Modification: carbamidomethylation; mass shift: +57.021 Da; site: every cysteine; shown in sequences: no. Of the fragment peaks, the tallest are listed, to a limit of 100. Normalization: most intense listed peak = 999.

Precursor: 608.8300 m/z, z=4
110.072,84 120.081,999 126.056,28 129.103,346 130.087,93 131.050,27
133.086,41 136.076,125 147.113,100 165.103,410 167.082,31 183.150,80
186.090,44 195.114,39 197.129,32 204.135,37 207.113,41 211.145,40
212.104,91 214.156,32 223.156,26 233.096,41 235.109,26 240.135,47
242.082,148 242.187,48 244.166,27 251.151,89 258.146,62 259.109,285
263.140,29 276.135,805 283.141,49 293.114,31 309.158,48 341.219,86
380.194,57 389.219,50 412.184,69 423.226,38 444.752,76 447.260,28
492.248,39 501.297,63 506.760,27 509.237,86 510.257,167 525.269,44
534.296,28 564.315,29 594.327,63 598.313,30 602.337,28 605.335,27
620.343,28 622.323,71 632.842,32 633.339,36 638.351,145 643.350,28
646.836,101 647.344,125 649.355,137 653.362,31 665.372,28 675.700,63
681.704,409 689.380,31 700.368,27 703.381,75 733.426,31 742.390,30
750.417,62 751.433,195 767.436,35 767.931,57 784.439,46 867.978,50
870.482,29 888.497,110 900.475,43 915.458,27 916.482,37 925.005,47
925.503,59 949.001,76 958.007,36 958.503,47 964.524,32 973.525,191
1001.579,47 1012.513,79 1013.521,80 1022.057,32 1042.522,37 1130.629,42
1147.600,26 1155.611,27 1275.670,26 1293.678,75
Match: FQIPPNAELKYELHLKSFEK selected as M+1 (85%)
Theoretical neutral mass: 2430.2947 Da
Bonds covered: 15 of 19
Observed mass: 2431.291 Da (M+1 peak)
Residues the ladder does not order: F1-Q2, A7-E8, L9-K10, F18-E19
Matched peaks:
| m/z | ion |
|---|---|
| 110.072 | H immonium |
| 120.081 | F immonium |
| 129.103 | y1-H2O |
| 130.087 | y1-NH3 |
| 136.076 | Y immonium |
| 147.113 | y1 |
| 183.150 | int(IP-CO) |
| 195.114 | int(PP) |
| 207.113 | int(SF-CO) |
| 211.145 | int(IP) |
| 212.104 | int(PN) |
| 235.109 | int(SF) |
| 242.187 | int(LK) |
| 251.151 | y6^3 |
| 258.146 | y2-H2O |
| 259.109 | b2-NH3 |
| 276.135 | b2 |
| 283.141 | int(PNA) |
| 293.114 | int(YE) |
| 309.158 | int(PPN) |
| 380.194 | int(ELH) |
| 389.219 | b3 |
| 412.184 | int(PNAE) |
| 423.226 | y3 |
| 444.752 | y7^2 |
| 492.248 | y4-H2O |
| 501.297 | y8^2 |
| 509.237 | int(PPNAE) |
| 510.257 | y4 |
| 525.269 | int(PNAEL) |
| 534.296 | int(ELKY) |
| 620.343 | y5-H2O |
| 622.323 | int(PPNAEL) |
| 638.351 | y5 |
| 647.344 | y10^2 |
| 649.355 | y16^3 |
| 653.362 | int(PNAELK) |
| 681.704 | y17^3 |
| 733.426 | y6-H2O |
| 751.433 | y6 |
| 767.931 | y12^2 |
| 867.978 | y14^2 |
| 870.482 | y7-H2O |
| 888.497 | y7 |
| 916.482 | y15-NH3^2 |
| 925.005 | y15^2 |
| 925.503 | y15^2 iso1 |
| 964.524 | y16-H2O^2 |
| 973.525 | y16^2 |
| 1001.579 | y8 |
| 1022.057 | y17^2 |
| 1130.629 | y9 |
| 1275.670 | y10-H2O |
| 1293.678 | y10 |

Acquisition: Species: Homo sapiens. Proteolysis: trypsin. Acquired with HCD fragmentation.